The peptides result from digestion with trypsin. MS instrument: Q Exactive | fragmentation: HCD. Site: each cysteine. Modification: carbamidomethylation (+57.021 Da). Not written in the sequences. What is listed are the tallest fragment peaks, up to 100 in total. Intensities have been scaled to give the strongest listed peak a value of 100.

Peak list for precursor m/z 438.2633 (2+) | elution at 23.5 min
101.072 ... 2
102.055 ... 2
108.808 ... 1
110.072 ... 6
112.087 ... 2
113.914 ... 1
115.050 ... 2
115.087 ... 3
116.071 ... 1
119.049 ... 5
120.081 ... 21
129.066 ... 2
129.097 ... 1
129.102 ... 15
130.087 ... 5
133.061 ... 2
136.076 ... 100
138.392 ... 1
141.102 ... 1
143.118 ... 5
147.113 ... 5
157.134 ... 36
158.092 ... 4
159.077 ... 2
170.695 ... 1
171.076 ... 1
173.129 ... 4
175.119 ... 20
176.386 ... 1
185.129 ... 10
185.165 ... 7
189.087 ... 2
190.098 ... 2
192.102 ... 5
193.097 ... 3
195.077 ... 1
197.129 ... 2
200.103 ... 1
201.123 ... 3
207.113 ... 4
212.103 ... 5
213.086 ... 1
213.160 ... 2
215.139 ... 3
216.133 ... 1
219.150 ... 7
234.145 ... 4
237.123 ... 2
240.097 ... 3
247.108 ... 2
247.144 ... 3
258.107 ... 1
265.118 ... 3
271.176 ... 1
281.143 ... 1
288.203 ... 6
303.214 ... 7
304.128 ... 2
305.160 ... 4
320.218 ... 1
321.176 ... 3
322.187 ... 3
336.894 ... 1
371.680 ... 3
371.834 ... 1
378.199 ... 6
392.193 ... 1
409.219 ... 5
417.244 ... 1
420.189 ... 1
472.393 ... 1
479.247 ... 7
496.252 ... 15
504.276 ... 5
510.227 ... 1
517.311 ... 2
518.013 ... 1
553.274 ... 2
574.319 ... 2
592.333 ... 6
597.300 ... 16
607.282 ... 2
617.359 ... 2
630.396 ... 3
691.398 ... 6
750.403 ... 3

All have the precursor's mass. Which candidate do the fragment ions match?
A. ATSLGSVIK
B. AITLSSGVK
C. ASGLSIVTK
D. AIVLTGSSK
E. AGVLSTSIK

D

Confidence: very strong, 99%
Peak identities: 157.134 [a2]; 129.102 [y1-H2O]; 185.129 [b2]; 479.247 [y5]; 691.398 [y7]; 592.333 [y6]; 378.199 [y4]; 130.087 [y1-NH3]; 147.113 [y1]; 234.145 [y2]; 321.176 [y3]; 574.319 [y6-H2O]; 216.133 [y2-H2O]